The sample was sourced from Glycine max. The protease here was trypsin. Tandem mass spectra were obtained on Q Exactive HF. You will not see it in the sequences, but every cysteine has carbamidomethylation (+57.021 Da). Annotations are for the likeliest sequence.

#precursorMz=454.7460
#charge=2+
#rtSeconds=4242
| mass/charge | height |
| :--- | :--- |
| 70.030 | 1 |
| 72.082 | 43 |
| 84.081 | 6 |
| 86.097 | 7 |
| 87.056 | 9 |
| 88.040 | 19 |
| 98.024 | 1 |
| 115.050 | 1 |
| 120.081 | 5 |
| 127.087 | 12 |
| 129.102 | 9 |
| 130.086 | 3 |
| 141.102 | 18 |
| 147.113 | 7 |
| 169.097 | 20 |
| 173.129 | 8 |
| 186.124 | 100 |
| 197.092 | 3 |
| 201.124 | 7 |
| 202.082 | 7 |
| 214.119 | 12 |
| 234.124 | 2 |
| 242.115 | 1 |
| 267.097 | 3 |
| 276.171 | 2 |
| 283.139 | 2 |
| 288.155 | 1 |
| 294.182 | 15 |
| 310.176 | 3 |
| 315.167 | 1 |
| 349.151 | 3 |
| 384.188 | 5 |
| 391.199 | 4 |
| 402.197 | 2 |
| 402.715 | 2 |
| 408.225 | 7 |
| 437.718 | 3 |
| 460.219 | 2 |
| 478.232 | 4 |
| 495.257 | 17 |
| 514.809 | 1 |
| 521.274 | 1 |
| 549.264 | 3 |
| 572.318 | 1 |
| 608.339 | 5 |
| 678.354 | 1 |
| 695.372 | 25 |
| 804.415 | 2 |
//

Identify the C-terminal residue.
K = lysine.

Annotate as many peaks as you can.
72.082 imm. V | 84.081 imm. K-NH3 | 86.097 imm. L/I | 87.056 a1 | 120.081 imm. F | 129.102 y1-H2O | 130.086 y1-NH3 | 147.113 y1 | 173.129 int SL-CO | 186.124 a2 | 197.092 b2-NH3 | 201.124 int SL | 202.082 int SN | 214.119 b2 | 276.171 y2-H2O | 283.139 b3-H2O | 288.155 int SLS | 294.182 y2 | 315.167 int LSN | 349.151 int SNF | 391.199 y3-NH3 | 402.197 int SLSN | 408.225 y3 | 478.232 y4-NH3 | 495.257 y4 | 608.339 y5 | 695.372 y6

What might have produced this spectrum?
NVSLSNFK
ID confidence: 0.99
Next best: -

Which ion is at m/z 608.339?
The identity of the m/z 608.339 peak is y5: the last 5 residues (LSNFK), charge 1+.

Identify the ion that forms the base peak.
Assignment for m/z 186.124: a2, i.e. the first 2 residues (NV), charge 1+, minus CO.